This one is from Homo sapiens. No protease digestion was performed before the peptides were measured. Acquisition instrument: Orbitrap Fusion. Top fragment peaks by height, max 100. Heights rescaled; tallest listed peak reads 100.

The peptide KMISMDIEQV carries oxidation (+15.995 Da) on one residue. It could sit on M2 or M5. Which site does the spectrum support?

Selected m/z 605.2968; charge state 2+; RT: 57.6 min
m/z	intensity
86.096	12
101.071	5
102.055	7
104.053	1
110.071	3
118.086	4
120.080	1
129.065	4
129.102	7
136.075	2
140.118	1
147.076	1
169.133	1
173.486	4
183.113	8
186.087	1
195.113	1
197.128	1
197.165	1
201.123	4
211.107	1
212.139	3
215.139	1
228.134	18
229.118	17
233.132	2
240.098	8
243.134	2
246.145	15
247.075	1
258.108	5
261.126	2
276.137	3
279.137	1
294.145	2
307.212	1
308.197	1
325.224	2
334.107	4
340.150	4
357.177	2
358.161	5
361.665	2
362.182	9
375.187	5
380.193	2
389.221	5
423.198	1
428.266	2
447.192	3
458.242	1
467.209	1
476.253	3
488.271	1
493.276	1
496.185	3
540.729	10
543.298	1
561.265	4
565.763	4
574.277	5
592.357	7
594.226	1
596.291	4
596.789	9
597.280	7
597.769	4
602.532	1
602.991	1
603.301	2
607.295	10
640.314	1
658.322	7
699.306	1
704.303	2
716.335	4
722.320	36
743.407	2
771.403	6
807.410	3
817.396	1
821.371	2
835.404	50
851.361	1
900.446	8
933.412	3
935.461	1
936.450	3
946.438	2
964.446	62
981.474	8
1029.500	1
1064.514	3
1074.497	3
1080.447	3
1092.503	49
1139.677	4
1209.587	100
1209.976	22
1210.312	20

With the modification at M2, the peptide reads KM(ox)ISMDIEQV. The ions b2 at 276.137, b3 at 389.221 and b4 at 476.253 fit M2 and not M5.

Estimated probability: 0.99
Annotated peaks:
  86.10 L/I immonium
  101.07 Q immonium
  102.06 E immonium
  104.05 M immonium
  118.09 y1
  183.11 int(IS-H2O)
  201.12 int(IS)
  212.14 b2-CH4SO
  215.14 int(IE-CO)
  228.13 y2-H2O
  229.12 y2-NH3
  233.13 int(M(ox)I-CO)
  240.10 int(EQ-H2O)
  243.13 int(IE)
  246.15 y2
  247.08 int(MD)
  258.11 int(EQ)
  261.13 int(M(ox)I)
  276.14 b2
  325.22 b3-CH4SO
  334.11 int(SMD)
  357.18 y3-H2O
  358.16 y3-NH3
  361.67 b6++
  375.19 y3
  389.22 b3
  447.19 int(ISMD)
  458.24 b4-H2O
  476.25 b4
  488.27 y4
  543.30 b5-CH4SO
  596.29 prec-H2O++
  603.30 y5
  607.30 b5
  658.32 b6-CH4SO
  704.30 b6-H2O
  722.32 b6
  771.40 b7-CH4SO
  807.41 a7
  817.40 b7-H2O
  821.37 y7
  835.40 b7
  900.45 b8-CH4SO
  936.45 a8
  946.44 b8-H2O
  964.45 b8
  1064.51 a9
  1074.50 b9-H2O
  1092.50 b9
  1209.59 prec